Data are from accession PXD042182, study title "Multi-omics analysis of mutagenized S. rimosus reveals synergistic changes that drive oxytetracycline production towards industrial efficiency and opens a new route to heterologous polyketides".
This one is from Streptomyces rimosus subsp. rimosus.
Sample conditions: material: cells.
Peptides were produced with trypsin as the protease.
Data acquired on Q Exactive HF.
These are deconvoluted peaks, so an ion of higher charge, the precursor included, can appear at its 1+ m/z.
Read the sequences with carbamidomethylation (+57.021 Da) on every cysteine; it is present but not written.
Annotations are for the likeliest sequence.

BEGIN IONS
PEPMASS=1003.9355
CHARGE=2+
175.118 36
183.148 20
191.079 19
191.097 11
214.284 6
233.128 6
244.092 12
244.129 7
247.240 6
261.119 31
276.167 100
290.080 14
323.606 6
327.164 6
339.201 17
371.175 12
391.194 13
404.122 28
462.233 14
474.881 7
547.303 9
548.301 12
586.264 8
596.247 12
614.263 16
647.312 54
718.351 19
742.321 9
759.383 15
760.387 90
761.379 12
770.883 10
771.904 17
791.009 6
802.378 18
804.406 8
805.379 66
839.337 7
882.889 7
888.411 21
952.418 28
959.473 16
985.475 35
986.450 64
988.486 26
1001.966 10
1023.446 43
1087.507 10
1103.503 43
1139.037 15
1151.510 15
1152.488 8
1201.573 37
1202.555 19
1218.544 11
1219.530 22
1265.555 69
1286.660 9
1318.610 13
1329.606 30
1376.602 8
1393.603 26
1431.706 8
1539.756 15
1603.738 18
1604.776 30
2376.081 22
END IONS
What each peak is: y1+ +R at 175.12 | y2+ +T at 276.17 | y3+ +D at 391.19 | y4+ +A at 462.23 | y6+ +GQ at 647.31 | y7+ +A at 718.35 | y8+ +S at 805.38 | y9+ +M[+15.9949] at 952.42 | y10+ +A at 1023.45 | y11+ +Q at 1151.51 | y12+ +N at 1265.56 | y13+ +Q at 1393.60 | y15+ +PL at 1603.74 | y15++ at 802.38 | b3+ +GGE at 244.09 | b4+ +C at 404.12 | b6+ +PL at 614.26 | b7+ +Q at 742.32 | y11-CH4SO+ at 1087.51 | y13-CH4SO+ at 1329.61 | y13-NH3+ at 1376.60 | y15-CH4SO+ at 1539.76 | b6-H2O+ at 596.25 | b8-NH3+ at 839.34 | a6+ at 586.26 | internal-EC at 290.08 | internal-PLQ at 339.20 | internal-CPL at 371.18
Interpretation: GGECPLQNQAM[+15.9949]SAGQADTR
Probability correct: 0.99
Chemical formula: C77H127N27O32S2 | Precursor error: -0.9 ppm | Bond coverage: 14 of 18 | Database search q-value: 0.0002 | Organism: Streptomyces rimosus